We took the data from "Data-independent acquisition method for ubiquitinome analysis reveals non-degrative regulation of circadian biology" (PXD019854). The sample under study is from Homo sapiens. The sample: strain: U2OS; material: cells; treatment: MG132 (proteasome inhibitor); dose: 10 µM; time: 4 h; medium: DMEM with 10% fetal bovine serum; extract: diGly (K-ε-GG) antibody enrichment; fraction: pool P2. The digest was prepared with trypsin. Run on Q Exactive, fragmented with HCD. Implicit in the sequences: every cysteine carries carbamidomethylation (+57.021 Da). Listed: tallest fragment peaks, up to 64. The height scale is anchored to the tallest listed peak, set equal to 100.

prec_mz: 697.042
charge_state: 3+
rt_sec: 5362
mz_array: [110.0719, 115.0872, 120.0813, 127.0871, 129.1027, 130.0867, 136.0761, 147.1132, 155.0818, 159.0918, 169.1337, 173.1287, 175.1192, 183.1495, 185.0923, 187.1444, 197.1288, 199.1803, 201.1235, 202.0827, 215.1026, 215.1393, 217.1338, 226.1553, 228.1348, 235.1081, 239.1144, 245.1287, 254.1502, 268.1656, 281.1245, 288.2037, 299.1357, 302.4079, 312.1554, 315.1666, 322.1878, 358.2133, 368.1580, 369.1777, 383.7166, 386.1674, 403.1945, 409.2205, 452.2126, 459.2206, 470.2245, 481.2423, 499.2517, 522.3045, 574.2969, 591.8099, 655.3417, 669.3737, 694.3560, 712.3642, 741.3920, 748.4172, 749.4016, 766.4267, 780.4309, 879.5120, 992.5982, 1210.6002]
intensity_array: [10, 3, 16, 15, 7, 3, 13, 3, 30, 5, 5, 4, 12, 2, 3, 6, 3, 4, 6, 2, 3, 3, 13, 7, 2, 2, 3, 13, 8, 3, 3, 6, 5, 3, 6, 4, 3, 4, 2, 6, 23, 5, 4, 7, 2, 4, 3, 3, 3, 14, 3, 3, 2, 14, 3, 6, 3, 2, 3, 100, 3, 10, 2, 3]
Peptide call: GPVDTK[+114.0429]PSNSLIPFLSFR (confidence 0.99)
Modified residues: a diglycine remnant of ubiquitin on K6; Formula: C95H149N25O28; Calculated monoisotopic mass: 2088.1004 Da; Explained intensity: 80%; Backbone bonds with an ion: 13 of 17; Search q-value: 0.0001; Protein match: Serine/threonine-protein kinase MRCK gamma (CDC42BPG, Q6DT37); Location: 802-819; Stretches of unproven order: G1-P2, P7-S10
What each peak is:
mz,ion
175.1192,y1
322.1878,y2
409.2205,y3
522.3045,y4
669.3737,y5
766.4267,y6
383.7166,y6++
879.5120,y7
992.5982,y8
155.0818,b2
254.1502,b3
369.1777,b4
470.2245,b5
712.3642,b6
1210.6002,b11
748.4172,y6-H2O
749.4016,y6-NH3
452.2126,b5-H2O
694.3560,b6-H2O
127.0871,a2
226.1553,a3
169.1337,int PV-CO
173.1287,int SL-CO
185.0923,int PS
197.1288,int PV
201.1235,int SL
202.0827,int SN
215.1026,int VD
217.1338,int PF-CO
235.1081,int SF
245.1287,int PF
281.1245,int PSN-H2O
299.1357,int PSN
312.1554,int PVD
315.1666,int NSL
358.2133,int IPF
386.1674,int PSNS
459.2206,int DTK[+114.0429]
499.2517,int PSNSL
655.3417,int PVDTK[+114.0429]
120.0813,imm. F